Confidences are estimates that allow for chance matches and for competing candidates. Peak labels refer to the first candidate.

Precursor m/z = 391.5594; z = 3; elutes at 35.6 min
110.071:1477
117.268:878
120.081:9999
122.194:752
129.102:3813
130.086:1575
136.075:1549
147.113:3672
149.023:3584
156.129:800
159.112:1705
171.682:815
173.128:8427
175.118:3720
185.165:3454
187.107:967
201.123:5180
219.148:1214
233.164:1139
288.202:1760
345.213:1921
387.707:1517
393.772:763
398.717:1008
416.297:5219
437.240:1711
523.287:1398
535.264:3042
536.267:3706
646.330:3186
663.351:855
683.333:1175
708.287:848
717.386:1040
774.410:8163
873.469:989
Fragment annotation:
147.113,y1
416.297,y3
717.386,y6
774.410,y7
387.707,y7++
873.469,y8
437.240,y8++
187.107,b2
129.102,y1-H2O
130.086,y1-NH3
159.112,a2
Best hit: VSLVGADDLRK, almost certain
Formula: C50H89N15O17
Calculated mass: 1171.6561 Da
Share of listed intensity explained: 33%
Bonds covered: 6 of 10
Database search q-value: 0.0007
Source protein: Protein scribble homolog (SCRIB, Q14160)
Residues: 1377-1387
Stretches of unproven order: V1-S2, A6-D8, L9-R10

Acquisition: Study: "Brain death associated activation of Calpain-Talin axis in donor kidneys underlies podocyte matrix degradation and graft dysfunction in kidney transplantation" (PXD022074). Material from Homo sapiens was analysed. Protease: trypsin. The measurements were made on Q Exactive HF.